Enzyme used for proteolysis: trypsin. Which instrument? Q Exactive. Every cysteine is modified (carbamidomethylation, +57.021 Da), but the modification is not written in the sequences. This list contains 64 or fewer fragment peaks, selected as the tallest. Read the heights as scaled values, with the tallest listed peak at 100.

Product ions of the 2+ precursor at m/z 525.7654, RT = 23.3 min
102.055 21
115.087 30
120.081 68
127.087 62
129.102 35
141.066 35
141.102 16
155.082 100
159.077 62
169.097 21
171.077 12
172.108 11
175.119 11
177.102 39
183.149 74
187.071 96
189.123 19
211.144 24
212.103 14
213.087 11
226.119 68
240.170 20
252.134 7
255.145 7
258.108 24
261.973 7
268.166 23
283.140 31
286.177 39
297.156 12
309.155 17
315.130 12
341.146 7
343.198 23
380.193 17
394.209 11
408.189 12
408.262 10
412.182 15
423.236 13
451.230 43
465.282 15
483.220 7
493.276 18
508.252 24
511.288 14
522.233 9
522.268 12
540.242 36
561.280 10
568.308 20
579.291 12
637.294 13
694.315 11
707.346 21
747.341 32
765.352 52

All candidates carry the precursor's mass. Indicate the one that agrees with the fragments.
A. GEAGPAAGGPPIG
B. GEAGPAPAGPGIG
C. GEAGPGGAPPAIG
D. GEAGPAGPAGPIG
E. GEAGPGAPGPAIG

Answer: D
b and y ions matched in the spectrum: 9 for A, 8 for B, 6 for C, 13 for D and 9 for E.

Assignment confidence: 99%
Fragment annotation:
  102.055 imm(E)
  159.077 a2
  187.071 b2
  189.123 y2
  226.119 int(AGP)
  258.108 b3
  268.166 y3-H2O
  283.140 int(GPAG)
  286.177 y3
  297.156 int(AGPA)
  315.130 b4
  343.198 y4
  394.209 int(PAGPA)
  412.182 b5
  451.230 int(PAGPAG)
  483.220 b6
  511.288 y6
  522.233 b7-H2O
  540.242 b7
  568.308 y7
  637.294 b8
  747.341 b10-H2O
  765.352 b10